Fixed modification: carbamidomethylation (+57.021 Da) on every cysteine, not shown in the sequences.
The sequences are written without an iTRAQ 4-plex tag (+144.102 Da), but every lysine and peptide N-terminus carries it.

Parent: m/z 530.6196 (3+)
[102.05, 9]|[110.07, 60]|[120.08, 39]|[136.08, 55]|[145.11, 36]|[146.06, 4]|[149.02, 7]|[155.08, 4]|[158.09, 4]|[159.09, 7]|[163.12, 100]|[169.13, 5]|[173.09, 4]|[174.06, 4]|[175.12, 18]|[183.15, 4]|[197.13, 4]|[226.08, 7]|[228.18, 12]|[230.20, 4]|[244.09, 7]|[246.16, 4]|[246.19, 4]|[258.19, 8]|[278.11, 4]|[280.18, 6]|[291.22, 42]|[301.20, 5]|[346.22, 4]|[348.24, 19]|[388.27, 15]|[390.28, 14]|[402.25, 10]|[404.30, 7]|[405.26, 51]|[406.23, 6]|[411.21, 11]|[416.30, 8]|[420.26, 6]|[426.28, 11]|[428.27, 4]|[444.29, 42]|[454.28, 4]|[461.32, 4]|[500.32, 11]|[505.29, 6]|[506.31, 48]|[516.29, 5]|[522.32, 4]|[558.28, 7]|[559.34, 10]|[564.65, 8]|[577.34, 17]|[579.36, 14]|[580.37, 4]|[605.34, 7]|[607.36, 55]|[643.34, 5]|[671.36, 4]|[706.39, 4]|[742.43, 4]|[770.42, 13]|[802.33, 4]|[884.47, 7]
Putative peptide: ISVYYNEATGGK - 0.99
Error: +1.8 ppm; Backbone bonds with an ion: 10 of 11; Protein's organism: Homo sapiens
Matched peaks:
102.05,Imm-E
136.08,Imm-Y
145.11,cleaved tag
155.08,int(AT-H2O)
173.09,int(AT)
226.08,int(NE-H2O)
230.20,a1+
244.09,int(NE)
258.19,b1+
278.11,int(YN)
291.22,y1+
348.24,y2+
405.26,y3+
416.30,a3+
426.28,b3-H2O+
444.29,b3+
506.31,y4+
559.34,y5-H2O+
577.34,y5+
579.36,a4+
607.36,b4+
706.39,y6+
742.43,a5+
770.42,b5+
884.47,b6+

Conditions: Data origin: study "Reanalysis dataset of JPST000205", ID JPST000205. Sample: Homo sapiens. Recorded for this sample: strain: HCT116; material: cells; health: colorectal cancer; itraq mix: metastatic clone (116, 117) vs non-metastatic parent clone (114, 115). Protein cleavage by trypsin. The instrument used was LTQ Orbitrap Velos.